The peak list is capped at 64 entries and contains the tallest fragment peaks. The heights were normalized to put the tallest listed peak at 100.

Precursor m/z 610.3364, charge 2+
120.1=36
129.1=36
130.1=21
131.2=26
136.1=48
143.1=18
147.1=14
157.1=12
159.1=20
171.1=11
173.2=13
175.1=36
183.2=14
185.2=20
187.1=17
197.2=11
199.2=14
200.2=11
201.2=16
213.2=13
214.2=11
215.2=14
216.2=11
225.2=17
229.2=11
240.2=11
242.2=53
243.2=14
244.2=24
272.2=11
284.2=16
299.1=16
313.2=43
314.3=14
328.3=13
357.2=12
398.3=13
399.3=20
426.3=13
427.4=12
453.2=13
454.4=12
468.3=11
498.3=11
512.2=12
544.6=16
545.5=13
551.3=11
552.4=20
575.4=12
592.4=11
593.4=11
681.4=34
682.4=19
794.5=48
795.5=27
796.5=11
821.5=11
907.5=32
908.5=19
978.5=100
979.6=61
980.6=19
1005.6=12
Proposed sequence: LQALLEVYDR 99%
Modifications: none
Molecular formula: C55H90N14O17
Share of listed intensity explained: 48%
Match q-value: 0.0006
Observed mass: 1218.658 Da
Matched peaks:
mz,ion
136.1,imm. Y
157.1,y1-H2O
175.1,y1
225.2,b2-NH3
242.2,b2
272.2,y2-H2O
313.2,b3
398.3,a4
426.3,b4
453.2,y3
552.4,y4
681.4,y5
682.4,y5 isotope
794.5,y6
795.5,y6 isotope
907.5,y7
908.5,y7 isotope
978.5,y8
979.6,y8 isotope

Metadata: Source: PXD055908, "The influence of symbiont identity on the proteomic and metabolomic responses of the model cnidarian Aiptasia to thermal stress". In terms of species, the sample is from Exaiptasia diaphana. Experimental condition: material: host tissue fraction (symbionts removed). Digestion protease: trypsin. Tandem mass spectra were obtained on Orbitrap Fusion Lumos by means of HCD fragmentation. Fragment tolerance: 0.5 m/z.